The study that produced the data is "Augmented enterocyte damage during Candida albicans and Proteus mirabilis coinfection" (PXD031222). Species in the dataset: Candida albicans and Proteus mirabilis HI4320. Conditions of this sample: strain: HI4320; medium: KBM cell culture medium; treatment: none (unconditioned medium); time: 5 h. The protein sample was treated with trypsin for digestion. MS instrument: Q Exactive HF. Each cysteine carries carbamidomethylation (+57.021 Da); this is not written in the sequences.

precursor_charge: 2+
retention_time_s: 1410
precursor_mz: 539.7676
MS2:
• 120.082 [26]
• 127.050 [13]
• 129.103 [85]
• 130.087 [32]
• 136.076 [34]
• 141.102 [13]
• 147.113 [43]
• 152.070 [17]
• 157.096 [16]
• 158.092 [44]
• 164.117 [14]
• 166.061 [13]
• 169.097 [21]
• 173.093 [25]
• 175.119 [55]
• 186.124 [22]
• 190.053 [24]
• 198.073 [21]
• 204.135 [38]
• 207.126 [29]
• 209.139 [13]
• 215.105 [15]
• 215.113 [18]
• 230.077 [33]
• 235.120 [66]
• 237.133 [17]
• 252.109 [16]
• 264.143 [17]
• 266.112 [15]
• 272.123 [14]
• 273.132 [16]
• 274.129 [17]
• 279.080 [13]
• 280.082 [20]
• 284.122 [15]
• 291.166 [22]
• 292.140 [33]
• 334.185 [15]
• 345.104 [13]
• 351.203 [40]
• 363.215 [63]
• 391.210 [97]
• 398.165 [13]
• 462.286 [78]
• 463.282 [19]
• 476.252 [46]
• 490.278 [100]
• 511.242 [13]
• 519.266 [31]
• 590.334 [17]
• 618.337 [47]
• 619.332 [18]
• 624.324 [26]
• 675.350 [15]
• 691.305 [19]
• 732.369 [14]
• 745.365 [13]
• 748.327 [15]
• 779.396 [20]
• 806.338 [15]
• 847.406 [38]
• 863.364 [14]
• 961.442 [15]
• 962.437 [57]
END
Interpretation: VGPHVQGGDNV
Chance of being right: 0.99
Close rivals: none in contention
Elemental formula: C45H71N15O16
Calculated mass: 1077.5203 Da
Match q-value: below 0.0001
Protein match: Oxidoreductase, Fe-S subunit (PMI0067, B4EU04)
Residues: 213-223
Organism: Proteus mirabilis
Precursor neutral mass: 1077.521 Da
Ions assigned: 129.103 a2, 157.096 b2, 215.105 y2-NH3, 230.077 int. GGD, 292.140 int. GPH, 334.185 int. PHV, 363.215 a4, 391.210 b4, 490.278 b5, 519.266 int. PHVQG, 618.337 b6, 675.350 b7, 732.369 b8, 847.406 b9, 961.442 b10, 962.437 y10-NH3